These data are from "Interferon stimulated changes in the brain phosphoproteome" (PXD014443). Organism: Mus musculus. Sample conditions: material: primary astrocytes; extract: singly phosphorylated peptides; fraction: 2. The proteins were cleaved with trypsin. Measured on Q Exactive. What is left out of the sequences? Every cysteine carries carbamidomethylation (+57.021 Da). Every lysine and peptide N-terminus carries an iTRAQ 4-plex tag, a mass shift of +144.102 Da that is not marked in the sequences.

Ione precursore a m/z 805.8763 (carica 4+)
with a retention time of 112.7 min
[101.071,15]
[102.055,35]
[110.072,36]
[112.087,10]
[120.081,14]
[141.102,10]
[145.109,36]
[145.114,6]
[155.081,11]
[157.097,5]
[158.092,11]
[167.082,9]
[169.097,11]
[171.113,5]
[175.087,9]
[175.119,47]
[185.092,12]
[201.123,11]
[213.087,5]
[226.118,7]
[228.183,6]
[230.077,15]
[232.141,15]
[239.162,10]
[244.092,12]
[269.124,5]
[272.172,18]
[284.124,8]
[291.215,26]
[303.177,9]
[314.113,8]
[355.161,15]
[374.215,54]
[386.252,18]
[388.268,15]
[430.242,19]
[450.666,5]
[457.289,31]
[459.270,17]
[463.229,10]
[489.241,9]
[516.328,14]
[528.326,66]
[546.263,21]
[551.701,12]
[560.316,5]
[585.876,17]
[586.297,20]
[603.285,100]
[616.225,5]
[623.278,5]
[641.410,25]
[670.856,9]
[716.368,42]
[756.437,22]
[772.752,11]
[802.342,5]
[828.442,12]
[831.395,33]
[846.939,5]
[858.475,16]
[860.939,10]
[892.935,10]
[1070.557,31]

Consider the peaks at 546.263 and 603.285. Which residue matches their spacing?
With a residue mass of 57.021, glycine (G) matches the gap of 57.022.

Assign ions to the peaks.
| m/z | ion |
|---|---|
| 175.12 | y1 +R |
| 232.14 | y2 +G |
| 303.18 | y3 +A |
| 374.22 | y4 +A |
| 489.24 | y5 +D |
| 546.26 | y6 +G |
| 603.29 | y7 +G |
| 716.37 | y8 +L |
| 831.40 | y9 +D |
| 386.25 | b2 +LQ |
| 457.29 | b3 +A |
| 528.33 | b4 +A |
| 641.41 | b5 +L |
| 756.44 | b6 +D |
| 1070.56 | b9 +NEA |
| 670.86 | b12(2+) +GGR |
| 892.94 | b16(2+) |
| 158.09 | y1-NH3 |
| 141.10 | internal PA-CO |
| 155.08 | internal PG |
| 169.10 | internal PA |
| 171.11 | internal LG |
| 230.08 | internal DN |
| 244.09 | internal NE |
| 269.12 | internal PGN |
| 284.12 | internal EPG |
| 101.07 | immonium Q |
| 102.06 | immonium E |
| 112.09 | immonium R-NH3 |
| 145.11 | tag ion |

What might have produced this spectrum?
{"LQAALDNEAGGRPAM[+15.9949]EPGNGS[+79.9663]LDLGGDAAGR": "99%"}

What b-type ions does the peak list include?
b2, b3, b4, b5, b6, b9, b12 and b16.

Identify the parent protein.
Heterogeneous nuclear ribonucleoprotein U (Hnrnpu, Q8VEK3), residues 38 to 68.